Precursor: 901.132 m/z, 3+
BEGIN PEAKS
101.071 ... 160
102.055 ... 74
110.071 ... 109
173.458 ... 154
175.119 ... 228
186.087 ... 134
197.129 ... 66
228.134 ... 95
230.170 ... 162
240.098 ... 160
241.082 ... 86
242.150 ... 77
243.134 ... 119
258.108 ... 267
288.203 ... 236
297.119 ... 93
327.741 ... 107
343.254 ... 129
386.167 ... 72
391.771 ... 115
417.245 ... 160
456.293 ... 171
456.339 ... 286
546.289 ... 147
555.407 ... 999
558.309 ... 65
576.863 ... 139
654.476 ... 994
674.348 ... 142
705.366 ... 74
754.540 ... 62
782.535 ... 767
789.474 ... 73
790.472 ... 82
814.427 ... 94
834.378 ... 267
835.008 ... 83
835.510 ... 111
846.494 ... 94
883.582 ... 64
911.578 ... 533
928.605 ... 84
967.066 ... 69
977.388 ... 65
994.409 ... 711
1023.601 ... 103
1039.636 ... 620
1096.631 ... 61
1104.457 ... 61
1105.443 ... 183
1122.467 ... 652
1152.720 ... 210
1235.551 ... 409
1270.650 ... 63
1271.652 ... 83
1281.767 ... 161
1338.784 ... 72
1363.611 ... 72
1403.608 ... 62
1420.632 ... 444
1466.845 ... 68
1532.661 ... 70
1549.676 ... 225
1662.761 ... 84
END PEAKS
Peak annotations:
m/z 175.119: y_1 +R
m/z 288.203: y_2 +L
m/z 417.245: y_3 +E
m/z 546.289: y_4 +E
m/z 674.348: y_5 +Q
m/z 834.378: y_6 +C(+57.02)
m/z 994.409: y_7 +C(+57.02)
m/z 1122.467: y_8 +Q
m/z 1235.551: y_9 +L
m/z 1363.611: y_10 +Q
m/z 1420.632: y_11 +G
m/z 1549.676: y_12 +E
m/z 1662.761: y_13 +L
m/z 343.254: b_1 +(+229.16)-L
m/z 456.339: b_2 +L
m/z 555.407: b_3 +V
m/z 654.476: b_4 +V
m/z 782.535: b_5 +Q
m/z 911.578: b_6 +E
m/z 1039.636: b_7 +Q
m/z 1152.720: b_8 +L
m/z 1281.767: b_9 +E
m/z 1338.784: b_10 +G
m/z 1466.845: b_11 +Q
m/z 977.388: y_7-NH3
m/z 1104.457: y_8-H2O
m/z 1105.443: y_8-NH3
m/z 1403.608: y_11-NH3
m/z 1532.661: y_12-NH3
m/z 754.540: a_5
m/z 883.582: a_6
m/z 186.087: int. GQ
m/z 228.134: int. VQ
m/z 240.098: int. QE-H2O
m/z 242.150: int. QL
m/z 243.134: int. LE
m/z 258.108: int. QE
m/z 386.167: int. QEQ
m/z 101.071: imm. Q
m/z 102.055: imm. E
m/z 230.170: intact tag
First choice: (+229.16)-LLVVQEQLEGQLQC(+57.02)C(+57.02)QEELR
Probability correct: 0.99
Next best: none
Modifications: a TMT 6/10/11-plex tag on the N-terminus, carbamidomethylation on C14 and carbamidomethylation on C15
Formula: C111[13C]4H194N31[15N]O38S2
Calculated mass: 2700.3778 Da
Intensity explained: 83%
Bond coverage: 19 of 19
Protein: Coiled-coil domain-containing protein 136 (CCDC136, Q96JN2)
Organism: Homo sapiens

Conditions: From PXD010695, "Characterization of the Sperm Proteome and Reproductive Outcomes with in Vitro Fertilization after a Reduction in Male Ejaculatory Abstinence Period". The sample originates from Homo sapiens. Experimental condition: material: sperm from semen; clinical group: normal. The peptides come from proteins digested with trypsin. The measurements used Orbitrap Fusion as the mass spectrometer and HCD for fragmentation.